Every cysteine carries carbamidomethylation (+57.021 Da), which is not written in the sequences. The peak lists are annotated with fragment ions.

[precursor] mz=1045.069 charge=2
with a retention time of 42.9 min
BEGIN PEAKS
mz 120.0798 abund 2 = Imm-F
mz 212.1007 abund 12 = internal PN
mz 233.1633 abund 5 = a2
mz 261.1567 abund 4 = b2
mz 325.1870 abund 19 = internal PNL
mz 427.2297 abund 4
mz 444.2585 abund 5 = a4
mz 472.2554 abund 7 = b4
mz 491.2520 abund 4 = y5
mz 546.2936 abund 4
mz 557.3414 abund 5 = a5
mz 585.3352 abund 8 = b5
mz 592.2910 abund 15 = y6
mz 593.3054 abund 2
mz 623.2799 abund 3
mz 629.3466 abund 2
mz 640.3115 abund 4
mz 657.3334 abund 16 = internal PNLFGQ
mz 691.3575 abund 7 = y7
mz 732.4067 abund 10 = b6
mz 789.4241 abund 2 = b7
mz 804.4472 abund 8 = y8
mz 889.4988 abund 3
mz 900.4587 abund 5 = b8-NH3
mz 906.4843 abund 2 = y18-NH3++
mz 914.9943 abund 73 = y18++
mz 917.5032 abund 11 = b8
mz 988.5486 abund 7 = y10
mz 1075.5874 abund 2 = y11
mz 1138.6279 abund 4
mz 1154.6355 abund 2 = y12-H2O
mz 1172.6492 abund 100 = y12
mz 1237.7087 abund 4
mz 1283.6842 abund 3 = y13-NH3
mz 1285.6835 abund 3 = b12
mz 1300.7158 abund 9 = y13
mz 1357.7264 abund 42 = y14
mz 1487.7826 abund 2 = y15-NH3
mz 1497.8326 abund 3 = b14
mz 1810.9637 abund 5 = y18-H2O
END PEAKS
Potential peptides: {"LFPNLFGQPSAILVTGSEAK": "secure"}
Modified residues: none
Molecular formula: C97H153N23O28
Theoretical neutral mass: 2088.1255 Da
Share of listed intensity explained: 93%
Bonds covered: 12 of 19
Species: Actinidia chinensis

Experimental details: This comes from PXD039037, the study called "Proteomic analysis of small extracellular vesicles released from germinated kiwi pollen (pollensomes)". Sample from Actinidia chinensis. The sample: material: extracellular vesicles from pollen; treatment: germinated pollen; medium: germination medium (10% sucrose, boric acid, calcium nitrate). The protease here was trypsin. Spectrometer: TripleTOF 6600.